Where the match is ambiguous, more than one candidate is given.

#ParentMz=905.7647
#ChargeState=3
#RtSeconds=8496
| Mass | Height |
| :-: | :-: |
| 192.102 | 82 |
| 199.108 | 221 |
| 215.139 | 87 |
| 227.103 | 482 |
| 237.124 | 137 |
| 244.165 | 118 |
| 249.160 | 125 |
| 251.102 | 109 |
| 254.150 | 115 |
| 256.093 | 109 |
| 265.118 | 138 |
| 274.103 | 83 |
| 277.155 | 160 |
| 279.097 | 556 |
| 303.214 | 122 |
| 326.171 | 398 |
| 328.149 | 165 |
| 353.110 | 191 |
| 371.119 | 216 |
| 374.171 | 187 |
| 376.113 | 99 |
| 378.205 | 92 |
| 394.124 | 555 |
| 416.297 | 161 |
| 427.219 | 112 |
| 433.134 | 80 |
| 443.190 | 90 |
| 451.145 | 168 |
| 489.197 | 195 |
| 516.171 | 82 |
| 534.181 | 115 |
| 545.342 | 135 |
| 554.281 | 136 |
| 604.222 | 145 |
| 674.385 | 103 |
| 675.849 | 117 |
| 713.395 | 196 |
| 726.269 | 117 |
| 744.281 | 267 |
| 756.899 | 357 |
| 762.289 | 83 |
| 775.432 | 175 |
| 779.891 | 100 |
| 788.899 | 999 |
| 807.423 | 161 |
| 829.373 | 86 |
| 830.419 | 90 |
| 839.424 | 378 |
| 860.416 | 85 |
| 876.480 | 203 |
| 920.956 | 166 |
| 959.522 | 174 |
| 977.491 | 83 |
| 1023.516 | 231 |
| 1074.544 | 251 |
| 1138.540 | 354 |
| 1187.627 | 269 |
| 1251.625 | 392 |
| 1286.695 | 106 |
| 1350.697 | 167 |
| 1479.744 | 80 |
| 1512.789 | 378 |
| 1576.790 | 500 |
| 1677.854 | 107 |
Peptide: (-17.03)-QVYDDGTLYTPEVLDM(+15.99)TTEELRK
ID confidence: 99%
Precursor error: +3.3 ppm | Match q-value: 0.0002 | Neutral mass: 2714.272 Da
Fragment ions: int. TP 199.108, int. TL 215.139, int. PE 227.103, int. YT-CO 237.124, int. LY-CO 249.160, int. YD-CO 251.102, int. DGT-H2O 256.093, int. YT 265.118, int. DGT 274.103, int. LY 277.155, int. YD 279.097, y2 303.214, int. PEV 326.171, int. TPE 328.149, b3 374.171, int. TLY 378.205, int. YDD 394.124, y3 416.297, int. TPEV 427.219, int. YDDG 451.145, b4 489.197, y4 545.342, int. PEVLD 554.281, b5 604.222, y5 674.385, y11^2 675.849, b7-H2O 744.281, y13-CH4SO^2 756.899, b7 762.289, y6 775.432, y13-H2O^2 779.891, y13^2 788.899, y14-CH4SO^2 807.423, y14-H2O^2 830.419, y14^2 839.424, y7 876.480, y15^2 920.956, y8-CH4SO 959.522, y16^2 977.491, y8 1023.516, y9-CH4SO 1074.544, y9 1138.540, y10-CH4SO 1187.627, y10 1251.625, y11-CH4SO 1286.695, y11 1350.697, y12 1479.744, y13-CH4SO 1512.789, y13 1576.790, y14 1677.854

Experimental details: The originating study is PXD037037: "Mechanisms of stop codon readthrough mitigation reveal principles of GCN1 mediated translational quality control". Species listed for the study: Caenorhabditis elegans and Homo sapiens. Proteolysis was carried out with trypsin. Spectra were recorded on Q Exactive HF using HCD fragmentation.